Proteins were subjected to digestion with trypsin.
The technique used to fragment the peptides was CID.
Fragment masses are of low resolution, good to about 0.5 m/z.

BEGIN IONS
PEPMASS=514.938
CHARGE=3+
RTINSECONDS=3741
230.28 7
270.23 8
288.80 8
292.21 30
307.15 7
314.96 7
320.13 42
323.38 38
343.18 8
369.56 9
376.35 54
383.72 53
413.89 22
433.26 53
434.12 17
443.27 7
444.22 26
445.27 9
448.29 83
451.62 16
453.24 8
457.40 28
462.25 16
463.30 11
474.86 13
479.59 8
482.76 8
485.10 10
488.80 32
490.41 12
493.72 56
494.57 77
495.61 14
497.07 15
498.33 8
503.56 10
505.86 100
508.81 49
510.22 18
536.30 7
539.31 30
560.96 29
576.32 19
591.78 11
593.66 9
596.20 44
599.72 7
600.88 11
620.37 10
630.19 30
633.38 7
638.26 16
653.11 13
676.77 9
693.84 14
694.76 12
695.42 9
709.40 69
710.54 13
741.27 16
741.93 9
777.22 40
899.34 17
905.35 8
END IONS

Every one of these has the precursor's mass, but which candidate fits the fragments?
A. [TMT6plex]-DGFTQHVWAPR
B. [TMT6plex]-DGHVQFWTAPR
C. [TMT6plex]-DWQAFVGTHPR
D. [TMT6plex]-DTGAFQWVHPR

B; [TMT6plex]-DGHVQFWTAPR.

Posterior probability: 0.95
Interpreted peaks: 448.29 b6-H2O++, 383.72 b5++, 508.81 parent-H2O+++, 320.13 b4++, 777.22 y6, 630.19 y5, 539.31 b3, 457.40 b6++, 444.22 y4, 638.26 b4, 600.88 b8++, 445.27 y4 iso1, 270.23 b3++, 343.18 y3, 453.24 y7++, 905.35 y7, 599.72 y10++